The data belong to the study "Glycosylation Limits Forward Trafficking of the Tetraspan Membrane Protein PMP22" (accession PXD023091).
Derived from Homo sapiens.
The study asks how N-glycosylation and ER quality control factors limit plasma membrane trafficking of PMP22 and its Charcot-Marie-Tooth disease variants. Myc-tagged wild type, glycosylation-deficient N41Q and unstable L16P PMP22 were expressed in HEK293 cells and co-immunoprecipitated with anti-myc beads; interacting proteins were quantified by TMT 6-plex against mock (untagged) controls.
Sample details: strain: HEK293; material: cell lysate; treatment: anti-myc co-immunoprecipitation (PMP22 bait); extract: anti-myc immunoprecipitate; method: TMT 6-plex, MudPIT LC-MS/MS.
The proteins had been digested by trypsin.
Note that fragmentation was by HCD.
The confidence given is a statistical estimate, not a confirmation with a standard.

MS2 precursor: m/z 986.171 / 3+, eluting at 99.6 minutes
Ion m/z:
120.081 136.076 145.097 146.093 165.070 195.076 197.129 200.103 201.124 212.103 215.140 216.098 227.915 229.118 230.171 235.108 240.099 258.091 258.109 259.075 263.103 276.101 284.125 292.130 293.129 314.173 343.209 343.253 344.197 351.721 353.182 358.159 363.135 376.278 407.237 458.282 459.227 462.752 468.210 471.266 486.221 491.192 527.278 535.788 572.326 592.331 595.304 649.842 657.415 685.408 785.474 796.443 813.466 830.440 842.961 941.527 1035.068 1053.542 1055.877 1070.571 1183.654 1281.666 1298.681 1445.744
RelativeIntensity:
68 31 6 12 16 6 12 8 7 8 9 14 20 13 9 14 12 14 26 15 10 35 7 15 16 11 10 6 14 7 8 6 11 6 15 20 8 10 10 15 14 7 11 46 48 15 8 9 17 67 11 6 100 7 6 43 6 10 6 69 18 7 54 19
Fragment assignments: 343.25 is b1; 458.28 is b2; 572.33 is b3; 685.41 is b4; 813.47 is b5; 941.53 is b6; 1070.57 is b7; 1183.65 is b8; 1298.68 is b9; 1445.74 is b10; 276.10 is y2-18; 491.19 is y4-18; 796.44 is b5-17; 1053.54 is b7-17; 657.42 is a4; 785.47 is a5; 197.13 is LT-18 internal; 200.10 is QA internal; 201.12 is LS internal; 215.14 is LT internal; 216.10 is SQ internal; 229.12 is ID internal; 235.11 is DF-28 internal; 240.10 is QE-18 internal; 258.11 is QE internal; 263.10 is DF internal; 292.13 is YQ internal; 314.17 is AEL internal; 358.16 is EID internal; 363.14 is SQM(+15.99) internal; 486.22 is QEID internal; 120.08 is Imm-F; 136.08 is Imm-Y; 230.17 is intact tag
Top hit: (+229.16)-LDNLQQEIDFLTALYQAELSQM(+15.99)Q, probability 90%
Elemental formula: C127[13C]4H207N30[15N]O44S | Theoretical neutral mass: 2955.4738 Da | Explained intensity: 71% | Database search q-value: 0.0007 | Taxon: Homo sapiens | Observed mass: 2955.491 Da | Specificity: one end was not made by the enzyme | Order not shown by the fragments: L11-Q23